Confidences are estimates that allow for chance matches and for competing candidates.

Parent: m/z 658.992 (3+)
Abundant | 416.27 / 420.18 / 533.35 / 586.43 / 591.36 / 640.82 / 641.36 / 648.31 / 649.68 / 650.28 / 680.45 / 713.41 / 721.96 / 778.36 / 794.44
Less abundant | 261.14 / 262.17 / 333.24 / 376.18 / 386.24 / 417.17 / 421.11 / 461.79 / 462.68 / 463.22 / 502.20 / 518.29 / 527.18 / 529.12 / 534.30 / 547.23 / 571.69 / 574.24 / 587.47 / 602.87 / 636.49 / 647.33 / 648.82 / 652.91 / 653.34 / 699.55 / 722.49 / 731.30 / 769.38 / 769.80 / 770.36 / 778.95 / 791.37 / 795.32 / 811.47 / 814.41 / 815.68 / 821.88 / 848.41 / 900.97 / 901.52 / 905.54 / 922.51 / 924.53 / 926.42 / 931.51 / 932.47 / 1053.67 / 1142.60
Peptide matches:
1. IVM(+15.99)HQGELEQNFLSASR 99%
Monoisotopic mass: 1973.9629 Da
Share of listed intensity explained: 54%
Backbone bonds with an ion: 12 of 16
Precursor neutral mass: 1973.954 Da
Interpreted peaks:
  262.17 y2
  333.24 y3
  420.18 y4
  533.35 y5
  680.45 y6
  794.44 y7
  922.51 y8
  461.79 y8 2+
  647.33 y11 2+
  931.51 y16 2+
  811.47 b7
  924.53 b8
  1053.67 b9
  527.18 b9 2+
  591.36 b10 2+
  648.31 b11 2+
  721.96 b12 2+
  778.36 b13 2+
  821.88 b14 2+
  900.97 b16 2+
  905.54 y8-NH3
  769.38 b13-H2O 2+
  848.41 b15-H2O 2+
  653.34 parent-H2O 3+
  421.11 y4 M+1
  534.30 y5 M+1
  795.32 y7 M+1

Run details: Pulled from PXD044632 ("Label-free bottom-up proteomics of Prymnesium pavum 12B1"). The analysed material came from Prymnesium parvum. Protein cleavage by trypsin. Mass spectrometer: Orbitrap Fusion. Fragmentation method: CID. Fragment masses are of low resolution, good to about 0.5 m/z.